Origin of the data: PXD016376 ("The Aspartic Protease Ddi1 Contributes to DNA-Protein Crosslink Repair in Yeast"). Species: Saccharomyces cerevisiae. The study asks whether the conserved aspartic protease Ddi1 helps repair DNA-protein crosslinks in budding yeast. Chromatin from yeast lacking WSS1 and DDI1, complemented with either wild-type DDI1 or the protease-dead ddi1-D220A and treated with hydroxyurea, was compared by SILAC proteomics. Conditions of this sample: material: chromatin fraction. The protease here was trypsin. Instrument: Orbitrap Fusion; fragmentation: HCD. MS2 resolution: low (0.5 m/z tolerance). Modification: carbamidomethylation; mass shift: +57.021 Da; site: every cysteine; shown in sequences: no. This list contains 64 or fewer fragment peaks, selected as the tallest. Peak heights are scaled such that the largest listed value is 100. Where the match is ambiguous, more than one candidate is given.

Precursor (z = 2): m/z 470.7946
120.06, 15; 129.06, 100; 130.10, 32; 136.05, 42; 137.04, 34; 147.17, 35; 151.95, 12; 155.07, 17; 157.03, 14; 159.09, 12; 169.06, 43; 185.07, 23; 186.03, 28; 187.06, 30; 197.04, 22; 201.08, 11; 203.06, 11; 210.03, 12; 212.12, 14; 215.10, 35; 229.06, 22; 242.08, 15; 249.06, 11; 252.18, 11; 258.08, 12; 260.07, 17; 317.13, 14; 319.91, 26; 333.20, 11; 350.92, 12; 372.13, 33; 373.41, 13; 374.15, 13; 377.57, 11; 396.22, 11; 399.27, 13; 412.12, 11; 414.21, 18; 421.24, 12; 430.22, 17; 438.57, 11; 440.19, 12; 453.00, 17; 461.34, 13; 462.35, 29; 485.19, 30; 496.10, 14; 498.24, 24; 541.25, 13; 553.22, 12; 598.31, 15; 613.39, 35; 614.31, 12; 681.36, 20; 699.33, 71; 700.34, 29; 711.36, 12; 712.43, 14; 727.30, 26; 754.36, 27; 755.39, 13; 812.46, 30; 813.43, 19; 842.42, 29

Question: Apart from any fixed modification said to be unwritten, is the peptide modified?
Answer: None.

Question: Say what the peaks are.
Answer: y1-H2O = 129.06, y1 = 147.17, b2 = 242.08, y2 = 260.07, y3 = 373.41, b4 = 396.22, y4 = 430.22, b7 = 681.36, y7 = 699.33, y7 13C = 700.34, y8 = 812.46, y8 13C = 813.43

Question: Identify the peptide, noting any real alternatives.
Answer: KIGPDGLIK, confident, 99%

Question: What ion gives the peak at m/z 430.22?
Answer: The ion at m/z 430.22 is y4, corresponding to the last 4 residues (GLIK), charge 1+.

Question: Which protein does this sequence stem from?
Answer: S-adenosyl-L-methionine-dependent tRNA 4-demethylwyosine synthase (TYW1, Q08960), residues 182 to 190.

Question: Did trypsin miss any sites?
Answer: It contains 1, located after K1.